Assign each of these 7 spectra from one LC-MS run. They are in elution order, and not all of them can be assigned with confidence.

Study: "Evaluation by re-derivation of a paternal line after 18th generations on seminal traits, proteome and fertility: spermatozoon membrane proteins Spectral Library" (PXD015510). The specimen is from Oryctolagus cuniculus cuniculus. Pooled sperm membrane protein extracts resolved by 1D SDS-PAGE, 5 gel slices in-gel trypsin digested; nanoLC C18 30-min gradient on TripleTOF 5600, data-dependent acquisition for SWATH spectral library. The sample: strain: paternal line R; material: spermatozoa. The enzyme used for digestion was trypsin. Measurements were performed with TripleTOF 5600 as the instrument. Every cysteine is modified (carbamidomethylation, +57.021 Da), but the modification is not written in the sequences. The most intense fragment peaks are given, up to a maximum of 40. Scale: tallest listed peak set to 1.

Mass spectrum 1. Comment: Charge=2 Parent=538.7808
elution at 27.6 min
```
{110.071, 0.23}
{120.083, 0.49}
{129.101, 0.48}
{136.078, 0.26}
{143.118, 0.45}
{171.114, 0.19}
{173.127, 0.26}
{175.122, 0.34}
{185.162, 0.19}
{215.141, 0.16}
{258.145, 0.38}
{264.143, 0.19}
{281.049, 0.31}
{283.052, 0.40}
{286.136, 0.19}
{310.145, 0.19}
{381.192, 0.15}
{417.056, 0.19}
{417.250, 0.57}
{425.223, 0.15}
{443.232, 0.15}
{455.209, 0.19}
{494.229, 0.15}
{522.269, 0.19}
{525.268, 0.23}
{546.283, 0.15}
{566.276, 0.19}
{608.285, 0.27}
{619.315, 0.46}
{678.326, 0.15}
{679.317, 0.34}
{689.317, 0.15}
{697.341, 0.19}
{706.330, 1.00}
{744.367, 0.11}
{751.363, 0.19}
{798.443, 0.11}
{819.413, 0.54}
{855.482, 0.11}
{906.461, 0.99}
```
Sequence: GISISSDLER, near certain, 99%
What each peak is: [(143.12, "a2"), (171.11, "b2"), (175.12, "y1"), (258.15, "b3"), (417.25, "y3"), (619.32, "y5"), (689.32, "y6-NH3"), (706.33, "y6"), (819.41, "y7"), (906.46, "y8")]

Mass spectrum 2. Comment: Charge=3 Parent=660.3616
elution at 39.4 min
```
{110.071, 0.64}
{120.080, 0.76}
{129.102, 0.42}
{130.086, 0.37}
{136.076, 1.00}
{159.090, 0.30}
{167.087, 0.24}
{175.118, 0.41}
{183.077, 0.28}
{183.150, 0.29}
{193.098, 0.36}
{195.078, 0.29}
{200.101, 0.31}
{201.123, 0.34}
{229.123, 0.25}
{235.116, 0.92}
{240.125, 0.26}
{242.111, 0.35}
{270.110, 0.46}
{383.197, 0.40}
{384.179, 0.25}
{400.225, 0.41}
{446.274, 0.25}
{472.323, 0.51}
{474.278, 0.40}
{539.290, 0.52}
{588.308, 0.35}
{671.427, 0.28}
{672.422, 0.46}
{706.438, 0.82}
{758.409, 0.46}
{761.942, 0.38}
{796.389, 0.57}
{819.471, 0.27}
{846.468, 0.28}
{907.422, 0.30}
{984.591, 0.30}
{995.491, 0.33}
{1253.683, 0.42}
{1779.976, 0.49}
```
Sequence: AQAADLRPGDIIVAINGER, very likely, 90%
What each peak is: [(175.12, "y1"), (183.08, "b2-NH3"), (200.10, "b2"), (270.11, "PGD internal"), (588.31, "y5"), (758.41, "y7"), (761.94, "y14²⁺"), (846.47, "y16-NH3²⁺"), (984.59, "y9"), (995.49, "b10"), (1253.68, "y12"), (1779.98, "y17")]

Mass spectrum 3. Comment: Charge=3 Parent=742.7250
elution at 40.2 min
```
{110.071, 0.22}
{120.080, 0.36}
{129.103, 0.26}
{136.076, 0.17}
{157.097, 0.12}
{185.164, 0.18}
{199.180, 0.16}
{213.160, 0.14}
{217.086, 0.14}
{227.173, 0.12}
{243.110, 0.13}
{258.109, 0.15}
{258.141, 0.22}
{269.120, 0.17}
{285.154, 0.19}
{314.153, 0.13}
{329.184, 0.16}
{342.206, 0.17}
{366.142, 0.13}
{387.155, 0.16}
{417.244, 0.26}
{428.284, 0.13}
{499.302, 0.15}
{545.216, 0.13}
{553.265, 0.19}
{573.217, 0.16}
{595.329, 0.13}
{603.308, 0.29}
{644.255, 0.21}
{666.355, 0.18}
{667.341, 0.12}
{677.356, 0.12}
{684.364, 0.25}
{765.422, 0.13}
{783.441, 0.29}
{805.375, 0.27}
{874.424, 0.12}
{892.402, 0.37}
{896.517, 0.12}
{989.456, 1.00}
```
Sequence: LVGQGASAVLLDLPSSDGEAQAK, very likely, 90%
What each peak is: [(129.10, "y1-H2O"), (157.10, "VG internal"), (185.16, "a2"), (199.18, "LL-CO internal"), (213.16, "b2"), (227.17, "LL internal"), (243.11, "GQG internal"), (258.11, "GEA internal"), (285.15, "VGQ internal"), (329.18, "y3-NH3"), (417.24, "y4"), (573.22, "PSSDGE internal"), (595.33, "b7-H2O"), (603.31, "y6"), (666.36, "b8-H2O"), (667.34, "b8-NH3"), (684.36, "b8"), (765.42, "b9-H2O"), (783.44, "b9"), (805.38, "y8"), (892.40, "y9"), (896.52, "b10"), (989.46, "y10")]

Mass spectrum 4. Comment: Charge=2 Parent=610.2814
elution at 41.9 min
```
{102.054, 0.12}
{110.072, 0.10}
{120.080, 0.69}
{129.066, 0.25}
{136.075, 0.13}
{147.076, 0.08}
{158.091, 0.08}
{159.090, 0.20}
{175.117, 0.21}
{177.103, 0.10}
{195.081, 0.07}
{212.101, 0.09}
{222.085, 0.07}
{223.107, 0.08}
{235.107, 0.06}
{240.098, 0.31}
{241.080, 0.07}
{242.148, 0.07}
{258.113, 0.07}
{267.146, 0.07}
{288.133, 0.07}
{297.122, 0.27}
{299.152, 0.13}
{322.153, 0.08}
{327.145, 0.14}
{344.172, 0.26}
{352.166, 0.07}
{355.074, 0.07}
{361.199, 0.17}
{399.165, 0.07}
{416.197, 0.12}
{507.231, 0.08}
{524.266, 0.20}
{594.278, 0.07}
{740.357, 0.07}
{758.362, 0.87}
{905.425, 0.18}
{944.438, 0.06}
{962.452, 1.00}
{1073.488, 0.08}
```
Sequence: EQGFFSYWR, near certain, 99%
What each peak is: [(102.05, "a1"), (120.08, "immonium F"), (136.08, "immonium Y"), (158.09, "y1-NH3"), (159.09, "immonium W"), (175.12, "y1"), (235.11, "FS internal"), (240.10, "b2-H2O"), (241.08, "b2-NH3"), (258.11, "b2"), (297.12, "b3-H2O"), (344.17, "y2-NH3"), (352.17, "GFF internal"), (361.20, "y2"), (507.23, "y3-NH3"), (524.27, "y3"), (594.28, "y4-NH3"), (740.36, "y5-H2O"), (758.36, "y5"), (905.43, "y6"), (944.44, "y7-H2O"), (962.45, "y7"), (1073.49, "y8-NH3")]

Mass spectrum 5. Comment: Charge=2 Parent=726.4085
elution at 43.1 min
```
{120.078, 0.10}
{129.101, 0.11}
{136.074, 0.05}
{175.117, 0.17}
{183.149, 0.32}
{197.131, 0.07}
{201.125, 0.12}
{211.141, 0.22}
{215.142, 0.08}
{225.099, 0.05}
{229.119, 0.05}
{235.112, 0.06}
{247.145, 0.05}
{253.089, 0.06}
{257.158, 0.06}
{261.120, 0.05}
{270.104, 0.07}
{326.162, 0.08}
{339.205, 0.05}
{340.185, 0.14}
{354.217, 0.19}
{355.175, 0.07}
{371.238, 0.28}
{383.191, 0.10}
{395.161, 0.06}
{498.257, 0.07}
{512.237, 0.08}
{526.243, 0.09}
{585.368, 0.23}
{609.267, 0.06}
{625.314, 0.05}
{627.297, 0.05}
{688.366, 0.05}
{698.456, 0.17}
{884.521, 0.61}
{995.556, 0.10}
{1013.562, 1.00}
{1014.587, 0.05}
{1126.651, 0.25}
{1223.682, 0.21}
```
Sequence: DIPIEGEITIPVR, near certain, 99%
What each peak is: [(175.12, "y1"), (183.15, "IP-CO internal"), (201.13, "a2"), (211.14, "IP internal"), (229.12, "b2"), (257.16, "y2-NH3"), (340.19, "PIE internal"), (354.22, "y3-NH3"), (371.24, "y3"), (585.37, "y5"), (625.31, "b6"), (698.46, "y6"), (884.52, "y8"), (995.56, "y9-H2O"), (1013.56, "y9"), (1126.65, "y10"), (1223.68, "y11")]

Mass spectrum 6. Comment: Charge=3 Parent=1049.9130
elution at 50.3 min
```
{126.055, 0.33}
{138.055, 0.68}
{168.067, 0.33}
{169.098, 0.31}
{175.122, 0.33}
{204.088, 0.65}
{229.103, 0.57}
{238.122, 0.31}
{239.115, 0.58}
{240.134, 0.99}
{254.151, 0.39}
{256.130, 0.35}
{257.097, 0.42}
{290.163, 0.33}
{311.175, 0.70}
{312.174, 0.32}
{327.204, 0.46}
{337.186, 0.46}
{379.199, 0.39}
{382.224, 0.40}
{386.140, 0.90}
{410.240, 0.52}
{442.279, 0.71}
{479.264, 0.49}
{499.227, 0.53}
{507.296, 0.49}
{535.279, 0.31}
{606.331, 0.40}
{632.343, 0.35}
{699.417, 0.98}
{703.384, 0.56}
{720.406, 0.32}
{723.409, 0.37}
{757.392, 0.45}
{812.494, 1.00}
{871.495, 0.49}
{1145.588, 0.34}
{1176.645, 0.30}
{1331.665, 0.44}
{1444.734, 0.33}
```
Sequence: AAPAPAAAVPPPSPGVAPVPTGVFTDIPISNIR, toss-up, 60%
What each peak is: [(175.12, "y1"), (238.12, "PTG-H2O internal"), (240.13, "b3"), (254.15, "PGV internal"), (256.13, "PTG internal"), (311.18, "b4"), (337.19, "APAP internal"), (379.20, "PPPS internal"), (410.24, "PAAAV internal"), (479.26, "b6"), (507.30, "PAAAVP internal"), (699.42, "y6"), (720.41, "b9"), (812.49, "y7")]

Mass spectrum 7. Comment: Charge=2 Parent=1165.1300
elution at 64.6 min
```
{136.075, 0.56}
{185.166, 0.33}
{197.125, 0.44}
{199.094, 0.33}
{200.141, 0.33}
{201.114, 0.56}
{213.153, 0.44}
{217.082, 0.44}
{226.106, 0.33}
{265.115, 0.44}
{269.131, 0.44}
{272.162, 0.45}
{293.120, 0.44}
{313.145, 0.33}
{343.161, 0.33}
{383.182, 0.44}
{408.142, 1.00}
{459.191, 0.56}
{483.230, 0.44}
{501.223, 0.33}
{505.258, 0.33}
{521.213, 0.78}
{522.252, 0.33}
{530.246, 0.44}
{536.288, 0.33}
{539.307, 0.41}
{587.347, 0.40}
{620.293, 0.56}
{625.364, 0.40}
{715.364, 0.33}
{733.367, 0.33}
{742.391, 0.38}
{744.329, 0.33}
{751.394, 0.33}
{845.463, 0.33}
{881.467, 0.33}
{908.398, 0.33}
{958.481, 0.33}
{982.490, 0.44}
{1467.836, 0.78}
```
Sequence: IVYEDLEPVILSIEEAIQQK, very likely, 90%
What each peak is: [(136.08, "immonium Y"), (185.17, "a2"), (505.26, "b4"), (587.35, "y5"), (620.29, "b5"), (715.36, "b6-H2O"), (733.37, "b6"), (1467.84, "y13")]